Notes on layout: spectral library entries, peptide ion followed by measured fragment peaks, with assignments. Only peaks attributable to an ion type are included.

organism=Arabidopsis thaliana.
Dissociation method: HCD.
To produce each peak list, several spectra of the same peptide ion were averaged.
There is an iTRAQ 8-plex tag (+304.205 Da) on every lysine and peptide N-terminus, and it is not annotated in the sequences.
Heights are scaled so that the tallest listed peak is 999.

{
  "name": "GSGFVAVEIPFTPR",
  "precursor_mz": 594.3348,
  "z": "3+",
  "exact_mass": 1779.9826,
  "ms2": [[143.12, 236, "int VA-CO"], [171.11, 159, "int VA"], [175.12, 212, "y1"], [217.13, 402, "int PF-CO"], [229.12, 121, "int VE"], [245.13, 303, "int PF"], [255.14, 574, "y2-NH3"], [272.17, 242, "y2"], [346.18, 204, "int PFT"], [362.23, 153, "b1"], [449.26, 124, "b2"], [506.28, 576, "b3"], [520.29, 143, "y4"], [617.34, 611, "y5"], [625.36, 510, "a4"], [653.35, 999, "b4"], [730.42, 148, "y6"], [752.42, 414, "b5"], [823.46, 335, "b6"]]
}
Probability correct: 99%